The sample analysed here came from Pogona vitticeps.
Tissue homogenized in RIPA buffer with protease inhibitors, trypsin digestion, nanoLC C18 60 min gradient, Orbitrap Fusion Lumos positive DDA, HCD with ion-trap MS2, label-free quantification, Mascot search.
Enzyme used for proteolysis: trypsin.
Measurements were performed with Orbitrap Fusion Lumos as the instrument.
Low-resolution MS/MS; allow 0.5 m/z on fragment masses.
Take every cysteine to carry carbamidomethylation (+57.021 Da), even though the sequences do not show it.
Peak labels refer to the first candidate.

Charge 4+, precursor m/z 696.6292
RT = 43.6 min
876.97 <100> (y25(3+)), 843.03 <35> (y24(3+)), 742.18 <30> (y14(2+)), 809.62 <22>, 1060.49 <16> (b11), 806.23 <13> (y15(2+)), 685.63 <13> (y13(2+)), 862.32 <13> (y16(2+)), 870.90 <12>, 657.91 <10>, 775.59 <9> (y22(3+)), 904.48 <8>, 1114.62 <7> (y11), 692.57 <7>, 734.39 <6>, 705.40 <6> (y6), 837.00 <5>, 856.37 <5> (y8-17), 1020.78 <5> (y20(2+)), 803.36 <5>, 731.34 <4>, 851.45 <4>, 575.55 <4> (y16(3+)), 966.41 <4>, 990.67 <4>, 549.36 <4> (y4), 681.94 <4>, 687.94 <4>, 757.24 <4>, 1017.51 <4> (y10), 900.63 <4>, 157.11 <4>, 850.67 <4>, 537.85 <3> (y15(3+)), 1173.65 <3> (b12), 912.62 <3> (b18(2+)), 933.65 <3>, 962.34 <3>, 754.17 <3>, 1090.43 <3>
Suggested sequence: GVTTTQRGGSDLKIVRPGSPAGVTCIR
Estimated probability: 99%
PTMs: only the fixed ones | Formula: C116H203N39O38S | Matched intensity: 68% | Cleavages seen: 13 of 26 | From protein: Fibrinogen alpha chain (FGA, A0A6J0SKZ0) | Order not shown by the fragments: G1-V2, Q6-R7, G8-D11, V15-R16, S19-A21, G22-V23, T24-R27